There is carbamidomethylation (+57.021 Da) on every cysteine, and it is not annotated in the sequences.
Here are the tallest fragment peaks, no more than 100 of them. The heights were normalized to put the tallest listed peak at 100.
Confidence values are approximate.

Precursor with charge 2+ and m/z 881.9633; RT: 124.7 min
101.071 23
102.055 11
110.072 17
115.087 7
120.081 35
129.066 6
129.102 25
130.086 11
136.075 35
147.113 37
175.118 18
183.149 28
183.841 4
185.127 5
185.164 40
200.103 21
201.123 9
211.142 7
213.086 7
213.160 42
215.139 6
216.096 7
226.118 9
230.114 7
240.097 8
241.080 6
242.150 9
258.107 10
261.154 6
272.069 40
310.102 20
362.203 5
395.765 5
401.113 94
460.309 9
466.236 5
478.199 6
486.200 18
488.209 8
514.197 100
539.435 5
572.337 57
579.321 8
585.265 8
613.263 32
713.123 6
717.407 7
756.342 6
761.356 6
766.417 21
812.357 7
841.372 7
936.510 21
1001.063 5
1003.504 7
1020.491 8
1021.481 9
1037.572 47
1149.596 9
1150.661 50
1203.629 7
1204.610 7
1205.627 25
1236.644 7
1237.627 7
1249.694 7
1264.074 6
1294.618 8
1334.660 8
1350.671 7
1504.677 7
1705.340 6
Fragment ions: 147.113 (y1 +K) | 261.154 (y2 +N) | 362.203 (y3 +T) | 572.337 (y5 +PI) | 766.417 (y7 +GH) | 936.510 (y9 +GI) | 1037.572 (y10 +T) | 1150.661 (y11 +I) | 272.069 (b2 +(-17.03)-QC) | 401.113 (b3 +E) | 514.197 (b4 +L) | 613.263 (b5 +V) | 129.102 (y1-H2O) | 130.086 (y1-NH3) | 486.200 (a4) | 585.265 (a5) | 183.149 (int. PI-CO) | 185.164 (int. LV-CO) | 211.142 (int. PI) | 213.160 (int. LV) | 215.139 (int. IT) | 216.096 (int. TN) | 101.071 (immonium Q) | 102.055 (immonium E) | 110.072 (immonium H)
First choice: (-17.03)-QCELVITGIGHPITNK [0.99]
Calculated mass: 1761.9084 Da | Explained intensity: 63% | Cleavages seen: 11 of 15 | From protein: Isoform 3 of Dystonin (DST, Q03001-3) | Protein positions: 2519-2534 | Order taken from the database: Q1-C2, G8-I9, G10-H11, P12-I13

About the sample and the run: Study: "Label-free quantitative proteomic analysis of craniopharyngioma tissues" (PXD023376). The analysed material came from Homo sapiens. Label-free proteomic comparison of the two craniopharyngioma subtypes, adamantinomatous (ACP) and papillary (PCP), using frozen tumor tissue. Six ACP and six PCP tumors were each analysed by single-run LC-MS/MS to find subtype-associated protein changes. Conditions of this sample: material: tumor tissue; clinical group: adamantinomatous craniopharyngioma. For digestion, trypsin was used. The peptide ions were fragmented by HCD; the mass spectrometer was Q Exactive Plus.